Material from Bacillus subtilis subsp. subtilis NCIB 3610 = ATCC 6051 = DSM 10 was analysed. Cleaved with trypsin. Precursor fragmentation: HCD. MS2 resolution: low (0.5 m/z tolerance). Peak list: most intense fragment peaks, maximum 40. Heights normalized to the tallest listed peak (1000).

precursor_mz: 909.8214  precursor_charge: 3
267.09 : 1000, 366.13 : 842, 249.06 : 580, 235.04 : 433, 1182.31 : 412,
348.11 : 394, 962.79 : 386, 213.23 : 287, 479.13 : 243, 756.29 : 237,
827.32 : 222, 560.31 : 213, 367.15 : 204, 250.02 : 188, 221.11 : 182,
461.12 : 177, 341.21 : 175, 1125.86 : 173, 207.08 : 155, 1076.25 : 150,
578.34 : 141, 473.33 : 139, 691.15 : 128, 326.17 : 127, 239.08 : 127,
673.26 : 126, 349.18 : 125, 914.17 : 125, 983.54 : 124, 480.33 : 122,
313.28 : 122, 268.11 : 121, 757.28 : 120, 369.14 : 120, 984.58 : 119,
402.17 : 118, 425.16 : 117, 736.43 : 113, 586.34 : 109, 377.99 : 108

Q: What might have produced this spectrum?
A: EHVLVILPHPDDESYGVAGLIALNR
Estimated confidence: 99%

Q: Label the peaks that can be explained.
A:
  239.08 a2
  249.06 b2-H2O
  267.09 b2
  348.11 b3-H2O
  366.13 b3
  367.15 b3 M+1
  402.17 y3
  461.12 b4-H2O
  473.33 y4
  479.13 b4
  560.31 b5-H2O
  578.34 b5
  586.34 y5
  691.15 b6
  756.29 y7
  757.28 y7 M+1
  827.32 y8
  914.17 y17²⁺
  962.79 y18²⁺
  983.54 y10